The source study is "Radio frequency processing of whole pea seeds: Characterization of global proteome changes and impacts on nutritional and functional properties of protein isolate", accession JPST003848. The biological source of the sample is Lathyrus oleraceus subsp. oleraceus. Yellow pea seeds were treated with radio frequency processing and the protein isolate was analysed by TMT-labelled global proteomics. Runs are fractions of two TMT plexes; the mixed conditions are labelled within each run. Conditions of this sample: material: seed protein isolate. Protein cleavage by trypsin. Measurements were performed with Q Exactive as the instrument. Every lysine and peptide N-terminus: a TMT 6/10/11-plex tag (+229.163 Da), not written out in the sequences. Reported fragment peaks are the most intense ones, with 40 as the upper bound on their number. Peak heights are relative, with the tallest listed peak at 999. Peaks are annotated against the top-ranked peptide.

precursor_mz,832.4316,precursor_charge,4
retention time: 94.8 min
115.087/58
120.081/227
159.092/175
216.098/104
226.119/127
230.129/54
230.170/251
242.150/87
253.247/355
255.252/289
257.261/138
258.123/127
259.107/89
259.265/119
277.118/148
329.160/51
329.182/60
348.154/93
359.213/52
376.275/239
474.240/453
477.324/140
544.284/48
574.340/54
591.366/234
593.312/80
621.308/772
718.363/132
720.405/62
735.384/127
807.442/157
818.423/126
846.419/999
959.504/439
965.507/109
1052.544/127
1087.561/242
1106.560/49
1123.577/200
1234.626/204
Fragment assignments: y1 +K at 376.275 | y2 +T at 477.324 | y3 +N at 591.366 | y4 +E at 720.405 | y5 +S at 807.442 | y7 +GT at 965.507 | y8 +S at 1052.544 | y9 +A at 1123.577 | b1 +E at 359.213 | b2 +D at 474.240 | b3 +F at 621.308 | b4 +P at 718.363 | b5 +Q at 846.419 | b6 +L at 959.504 | b7 +Q at 1087.561 | b8 +F at 1234.626 | y3-NH3 at 574.340 | y9-NH3 at 1106.560 | a3 at 593.312 | a5 at 818.423 | int. TN at 216.098 | int. PQ at 226.119 | int. AW-CO at 230.129 | int. QL at 242.150 | int. AW at 258.123 | int. FE-H2O at 259.107 | int. FE at 277.118 | int. AAW at 329.160 | int. LTN at 329.182 | int. FEA at 348.154 | F immonium at 120.081 | W immonium at 159.092 | whole tag at 230.170
Hits:
* EDFPQLQFEAAWALTNIASGTSENTK [near certain, 99%]
Mods: only the fixed ones | Precursor mass error: +3.0 ppm | Matched intensity: 85% | Measured neutral mass: 3325.697 Da | Residues the ladder does not order: E9-I17, G20-T21